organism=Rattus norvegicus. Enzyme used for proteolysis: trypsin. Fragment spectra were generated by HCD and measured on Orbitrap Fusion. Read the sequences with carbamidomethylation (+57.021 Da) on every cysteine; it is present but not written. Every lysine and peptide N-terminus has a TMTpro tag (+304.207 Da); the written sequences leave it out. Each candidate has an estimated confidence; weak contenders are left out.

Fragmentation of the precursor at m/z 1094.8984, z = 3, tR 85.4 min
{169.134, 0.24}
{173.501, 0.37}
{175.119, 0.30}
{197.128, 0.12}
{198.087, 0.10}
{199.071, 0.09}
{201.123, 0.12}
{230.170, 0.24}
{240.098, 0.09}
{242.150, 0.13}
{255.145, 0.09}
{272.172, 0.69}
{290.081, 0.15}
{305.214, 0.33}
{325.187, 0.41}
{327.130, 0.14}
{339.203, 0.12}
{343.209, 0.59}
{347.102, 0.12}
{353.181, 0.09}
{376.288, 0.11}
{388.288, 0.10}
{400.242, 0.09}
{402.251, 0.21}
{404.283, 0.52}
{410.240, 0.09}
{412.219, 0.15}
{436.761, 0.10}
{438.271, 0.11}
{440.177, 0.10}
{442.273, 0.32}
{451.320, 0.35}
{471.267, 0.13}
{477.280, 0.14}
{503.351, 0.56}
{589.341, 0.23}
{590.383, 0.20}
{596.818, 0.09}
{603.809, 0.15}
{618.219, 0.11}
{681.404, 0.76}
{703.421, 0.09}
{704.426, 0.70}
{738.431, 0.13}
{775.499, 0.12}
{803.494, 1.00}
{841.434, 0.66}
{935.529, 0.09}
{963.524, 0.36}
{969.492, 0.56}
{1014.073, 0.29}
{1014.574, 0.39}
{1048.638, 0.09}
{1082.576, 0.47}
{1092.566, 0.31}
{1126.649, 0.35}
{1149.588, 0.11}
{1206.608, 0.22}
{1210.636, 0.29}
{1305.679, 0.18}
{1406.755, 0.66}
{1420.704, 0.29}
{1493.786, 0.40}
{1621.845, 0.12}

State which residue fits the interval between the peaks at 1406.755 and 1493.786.
Observed 87.031, residue mass 87.032, matched to serine (S).

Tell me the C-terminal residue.
R, that is, arginine.

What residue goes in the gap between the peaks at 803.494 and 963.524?
gap=160.030; residue=cysteine (C) with carbamidomethylation; residue mass=160.031

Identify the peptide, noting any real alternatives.
  VVSNVCEGGVDLQQSPVQLQCPLQAPR (confidence 99%)

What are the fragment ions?
175.12 is y(1) +R, 272.17 is y(2) +P, 343.21 is y(3) +A, 471.27 is y(4) +Q, 681.40 is y(6) +PL, 841.43 is y(7) +C, 969.49 is y(8) +Q, 1082.58 is y(9) +L, 1210.64 is y(10) +Q, 1406.76 is y(12) +PV, 1493.79 is y(13) +S, 1621.85 is y(14) +Q, 404.28 is b(1) +V, 503.35 is b(2) +V, 590.38 is b(3) +S, 704.43 is b(4) +N, 803.49 is b(5) +V, 963.52 is b(6) +C, 1092.57 is b(7) +E, 1149.59 is b(8) +G, 1206.61 is b(9) +G, 1305.68 is b(10) +V, 1420.70 is b(11) +D, 255.15 is y(2)-NH3, 376.29 is a(1), 775.50 is a(5), 935.53 is a(6), 169.13 is int. PV-CO, 197.13 is int. PV, 242.15 is int. LQ, 290.08 is int. CE, 325.19 is int. PVQ, 339.20 is int. PLQ, 347.10 is int. CEG, 410.24 is int. PLQA, 412.22 is int. QSPV, 438.27 is int. PVQL, 305.21 is cleaved tag

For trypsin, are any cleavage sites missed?
Count: 0.

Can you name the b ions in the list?
b1, b2, b3, b4, b5, b6, b7, b8, b9, b10 and b11.

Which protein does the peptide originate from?
Sortilin-related VPS10 domain containing receptor 2 (Sorcs2, D3ZW09), residues 760 to 786.